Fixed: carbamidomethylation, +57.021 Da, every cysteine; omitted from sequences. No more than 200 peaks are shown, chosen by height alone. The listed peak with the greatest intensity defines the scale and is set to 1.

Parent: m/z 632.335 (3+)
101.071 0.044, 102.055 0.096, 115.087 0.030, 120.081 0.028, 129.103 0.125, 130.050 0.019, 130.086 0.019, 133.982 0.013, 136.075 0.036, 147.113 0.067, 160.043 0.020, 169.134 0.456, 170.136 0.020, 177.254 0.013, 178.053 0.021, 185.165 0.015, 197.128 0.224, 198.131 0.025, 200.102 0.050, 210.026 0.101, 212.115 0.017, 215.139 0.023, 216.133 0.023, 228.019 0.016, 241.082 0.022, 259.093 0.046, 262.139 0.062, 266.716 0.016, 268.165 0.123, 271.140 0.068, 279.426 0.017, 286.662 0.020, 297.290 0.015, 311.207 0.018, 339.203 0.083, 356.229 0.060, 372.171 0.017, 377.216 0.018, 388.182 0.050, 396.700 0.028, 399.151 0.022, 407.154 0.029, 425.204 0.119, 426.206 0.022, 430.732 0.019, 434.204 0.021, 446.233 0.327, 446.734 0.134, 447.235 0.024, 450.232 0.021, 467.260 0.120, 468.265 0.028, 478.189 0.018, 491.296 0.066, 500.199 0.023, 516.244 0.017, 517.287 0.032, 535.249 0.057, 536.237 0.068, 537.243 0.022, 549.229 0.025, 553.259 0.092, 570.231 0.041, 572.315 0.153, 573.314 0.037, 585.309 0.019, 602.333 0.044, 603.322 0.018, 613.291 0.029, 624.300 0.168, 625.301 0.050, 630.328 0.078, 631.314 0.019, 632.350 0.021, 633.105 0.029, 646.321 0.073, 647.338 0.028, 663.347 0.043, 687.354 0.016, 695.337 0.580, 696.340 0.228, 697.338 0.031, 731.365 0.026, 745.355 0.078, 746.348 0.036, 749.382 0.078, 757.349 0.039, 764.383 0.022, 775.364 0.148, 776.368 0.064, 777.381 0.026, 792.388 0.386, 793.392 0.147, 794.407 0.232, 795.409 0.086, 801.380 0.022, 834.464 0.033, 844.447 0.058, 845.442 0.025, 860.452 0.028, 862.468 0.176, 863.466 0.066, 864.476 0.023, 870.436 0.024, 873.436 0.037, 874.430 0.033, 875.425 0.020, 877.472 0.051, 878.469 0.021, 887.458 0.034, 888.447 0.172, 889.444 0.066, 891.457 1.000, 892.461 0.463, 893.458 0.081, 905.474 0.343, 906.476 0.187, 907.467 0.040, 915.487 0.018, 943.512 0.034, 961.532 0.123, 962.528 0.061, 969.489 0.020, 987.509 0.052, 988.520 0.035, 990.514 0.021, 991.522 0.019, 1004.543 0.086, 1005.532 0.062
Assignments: y8 (891.457); y6 (695.337); y8 iso1 (892.461); internal VP-CO (169.134); b6 (792.388); b7 (905.474); y8(2+) (446.233); y7 (794.407); y6 iso1 (696.340); internal VP (197.128); b7 iso1 (906.476); b7-NH3 (888.447); y5 (624.300); b6-NH3 (775.364); b6 iso1 (793.392); y8(2+) iso1 (446.734); y1-H2O (129.103); internal PVA (268.165); internal PVAAQ (467.260); y3 (425.204); imm. E (102.055); y4 (553.259); y7 iso1 (795.409); b8 (1004.543); internal PVAA (339.203); y8 iso2 (893.458); internal PVAAQY (630.328); b5-NH3 (646.321); internal AAQ (271.140); y4-NH3 (536.237); y1 (147.113); b7-NH3 iso1 (889.444); b6-NH3 iso1 (776.368); y2 (262.139); y4-H2O (535.249); b8-NH3 (987.509); internal AQ (200.102); y5 iso1 (625.301); b6-NH3(2+) (388.182); internal EE (259.093); imm. Q (101.071); b5 (663.347); imm. Y (136.075); b8-NH3 iso1 (988.520); b7-H2O (887.458); y6 iso2 (697.338); internal QYD (407.154); internal PVAAQ iso1 (468.265); imm. F (120.081); b6(2+) (396.700); y7-NH3 (777.381); internal VP iso1 (198.131); y8(2+) iso2 (447.235); y3 iso1 (426.206); internal EE-H2O (241.082); y4-NH3 iso1 (537.243); internal AAQY (434.204); internal VP-CO iso1 (170.136); y1-NH3 (130.086); b3 (377.216)
Interpretation: KFTR[Deamidated]EEIVPVAAQYDK 0.90
Modifications: citrullination on R4
Molecular formula: C86H135N21O27
Calculated monoisotopic mass: 1893.9836 Da
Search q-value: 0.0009
Measured neutral mass: 1893.983 Da
Residues whose order the peaks leave open: K1-T3, R4-E5

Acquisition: Protease: trypsin. The mass spectrometer used was Q Exactive, with HCD as the fragmentation method.